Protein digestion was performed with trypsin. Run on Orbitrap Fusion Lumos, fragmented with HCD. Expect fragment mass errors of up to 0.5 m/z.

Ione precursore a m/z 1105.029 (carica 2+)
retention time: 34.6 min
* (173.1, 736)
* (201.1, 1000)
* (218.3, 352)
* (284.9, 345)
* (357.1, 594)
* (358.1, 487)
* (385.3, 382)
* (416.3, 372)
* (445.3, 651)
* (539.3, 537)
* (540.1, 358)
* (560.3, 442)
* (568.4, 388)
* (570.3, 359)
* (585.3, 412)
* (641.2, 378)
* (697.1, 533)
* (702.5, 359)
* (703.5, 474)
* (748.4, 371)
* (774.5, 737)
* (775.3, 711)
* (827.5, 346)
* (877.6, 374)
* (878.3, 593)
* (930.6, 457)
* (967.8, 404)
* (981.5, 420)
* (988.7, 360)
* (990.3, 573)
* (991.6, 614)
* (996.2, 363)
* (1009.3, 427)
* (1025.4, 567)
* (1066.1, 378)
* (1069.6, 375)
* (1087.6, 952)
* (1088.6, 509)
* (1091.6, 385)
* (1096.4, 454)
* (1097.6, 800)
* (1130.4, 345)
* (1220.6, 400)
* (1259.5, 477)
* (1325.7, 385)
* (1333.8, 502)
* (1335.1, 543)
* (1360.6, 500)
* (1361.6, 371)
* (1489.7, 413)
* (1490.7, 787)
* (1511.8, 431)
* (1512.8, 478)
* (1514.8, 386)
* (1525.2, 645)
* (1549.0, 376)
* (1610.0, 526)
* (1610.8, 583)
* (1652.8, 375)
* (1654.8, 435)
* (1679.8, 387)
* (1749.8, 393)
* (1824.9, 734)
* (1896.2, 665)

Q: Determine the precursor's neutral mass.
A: Computed: 2208.043 Da. Method: (m/z − 1.00728) × 2.

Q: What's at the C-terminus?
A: K, that is, lysine.

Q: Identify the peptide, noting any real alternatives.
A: TVLAGDYETENEIDVDNLAK
Certainty: confident, 99%
Other possibilities: none found

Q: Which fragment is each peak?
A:
218.3,y2 +AK
445.3,y4 +NL
560.3,y5 +D
774.5,y7 +DV
1130.4,y10 +NEI
1259.5,y11 +E
1360.6,y12 +T
1489.7,y13 +E
1652.8,y14 +Y
1824.9,y16 +GD
1896.2,y17 +A
201.1,b2 +TV
385.3,b4 +LA
539.3,b6-H2O
702.5,b7-H2O
173.1,a2
1096.4,precursor-H2O++
1361.6,y12 13C

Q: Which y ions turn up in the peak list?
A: y2, y4, y5, y7, y10, y11, y12, y13, y14, y16 and y17.

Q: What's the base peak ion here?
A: The peak at m/z 201.1 is assigned to b2, which represents the first 2 residues (TV), charge 1+.